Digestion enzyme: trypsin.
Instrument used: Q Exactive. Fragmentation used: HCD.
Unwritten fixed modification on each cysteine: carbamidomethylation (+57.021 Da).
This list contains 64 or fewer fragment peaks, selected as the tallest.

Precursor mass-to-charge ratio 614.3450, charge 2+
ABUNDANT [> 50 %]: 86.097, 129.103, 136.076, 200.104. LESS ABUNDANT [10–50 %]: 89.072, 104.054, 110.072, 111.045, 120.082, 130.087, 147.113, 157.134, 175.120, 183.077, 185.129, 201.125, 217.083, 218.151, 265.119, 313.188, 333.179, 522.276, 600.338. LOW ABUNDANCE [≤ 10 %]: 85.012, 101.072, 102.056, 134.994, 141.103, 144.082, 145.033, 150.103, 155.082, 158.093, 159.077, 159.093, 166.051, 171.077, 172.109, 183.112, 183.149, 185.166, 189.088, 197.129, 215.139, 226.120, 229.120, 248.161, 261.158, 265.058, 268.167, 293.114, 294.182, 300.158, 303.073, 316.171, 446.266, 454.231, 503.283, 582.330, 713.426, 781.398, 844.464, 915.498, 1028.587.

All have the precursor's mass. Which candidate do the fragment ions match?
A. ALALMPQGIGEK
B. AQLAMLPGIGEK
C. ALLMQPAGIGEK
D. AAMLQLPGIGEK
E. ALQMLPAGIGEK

The answer is AQLAMLPGIGEK, option B.

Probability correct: 99%
Explained peaks: imm. L/I at 86.10, imm. Q at 101.07, imm. E at 102.06, imm. M at 104.05, y1-H2O at 129.10, y1-NH3 at 130.09, y1 at 147.11, int PG at 155.08, int LA-CO at 157.13, a2 at 172.11, b2-NH3 at 183.08, int LA at 185.13, b2 at 200.10, int LPG at 268.17, int IGE at 300.16, b3 at 313.19, int LAM at 316.17, y3 at 333.18, y4 at 446.27, int PGIGE at 454.23, y5 at 503.28, y6-H2O at 582.33, y6 at 600.34, y7 at 713.43, y8 at 844.46, y9 at 915.50, y10 at 1028.59